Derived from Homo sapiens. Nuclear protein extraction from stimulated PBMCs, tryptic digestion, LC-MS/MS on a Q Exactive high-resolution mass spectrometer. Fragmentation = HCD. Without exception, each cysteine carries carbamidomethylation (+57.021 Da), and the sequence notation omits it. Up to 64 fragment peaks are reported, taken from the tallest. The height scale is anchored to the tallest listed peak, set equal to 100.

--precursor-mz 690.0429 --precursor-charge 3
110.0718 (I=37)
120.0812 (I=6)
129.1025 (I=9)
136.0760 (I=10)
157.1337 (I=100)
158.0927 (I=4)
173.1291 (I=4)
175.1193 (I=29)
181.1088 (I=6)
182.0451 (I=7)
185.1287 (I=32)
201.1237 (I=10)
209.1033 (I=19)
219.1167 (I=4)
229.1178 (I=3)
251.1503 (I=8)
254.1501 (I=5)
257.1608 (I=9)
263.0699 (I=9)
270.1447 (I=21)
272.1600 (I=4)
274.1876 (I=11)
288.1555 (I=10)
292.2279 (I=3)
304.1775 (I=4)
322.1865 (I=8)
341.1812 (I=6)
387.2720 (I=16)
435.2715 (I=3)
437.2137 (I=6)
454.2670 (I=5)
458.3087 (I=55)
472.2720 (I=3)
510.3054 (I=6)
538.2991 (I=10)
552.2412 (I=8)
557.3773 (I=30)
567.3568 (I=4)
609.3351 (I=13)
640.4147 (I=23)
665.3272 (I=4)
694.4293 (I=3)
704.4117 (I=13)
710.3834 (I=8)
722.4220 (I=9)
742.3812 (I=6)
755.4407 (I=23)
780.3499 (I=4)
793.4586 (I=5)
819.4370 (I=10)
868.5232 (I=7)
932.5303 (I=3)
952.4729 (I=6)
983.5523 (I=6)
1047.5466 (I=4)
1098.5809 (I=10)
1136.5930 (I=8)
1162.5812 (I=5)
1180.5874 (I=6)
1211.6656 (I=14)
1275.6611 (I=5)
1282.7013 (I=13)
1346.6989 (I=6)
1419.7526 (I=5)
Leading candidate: ALSSLIHALDDLDM(+15.99)VAIVR
Conf.: confident
Alternative assignments: none
Modifications: oxidation on M14; Chemical formula: C90H154N24O29S; Theoretical neutral mass: 2067.1034 Da; Error: +1.7 ppm; Cleavages seen: 16 of 18; From protein: X-ray repair cross-complementing protein 5 (XRCC5, P13010); Precursor neutral mass: 2067.107 Da; Order taken from the database: A1-L2, S4-L5
Peak annotations: 110.07 immonium H | 157.13 a2 | 158.09 y1-NH3 | 173.13 internal LS-CO | 175.12 y1 | 181.11 internal HA-CO | 185.13 b2 | 201.12 internal LS | 209.10 internal HA | 229.12 internal LD | 251.15 internal IH | 254.15 b3-H2O | 257.16 y2-NH3 | 263.07 internal DM(+15.99) | 270.14 internal LSS-H2O | 272.16 b3 | 274.19 y2 | 288.16 internal LSS | 322.19 internal IHA | 341.18 b4-H2O | 387.27 y3 | 435.27 internal LIHA | 437.21 internal HALD | 454.27 b5-H2O | 458.31 y4 | 472.27 b5 | 557.38 y5 | 567.36 b6-H2O | 640.41 y6-CH4SO | 694.43 a7 | 704.41 y6 | 710.38 y13-CH4SO++ | 722.42 b7 | 742.38 y13++ | 755.44 y7-CH4SO | 793.46 b8 | 819.44 y7 | 868.52 y8-CH4SO | 932.53 y8 | 983.55 y9-CH4SO | 1047.55 y9 | 1098.58 y10-CH4SO | 1136.59 b11 | 1162.58 y10 | 1211.67 y11-CH4SO | 1275.66 y11 | 1282.70 y12-CH4SO | 1346.70 y12 | 1419.75 y13-CH4SO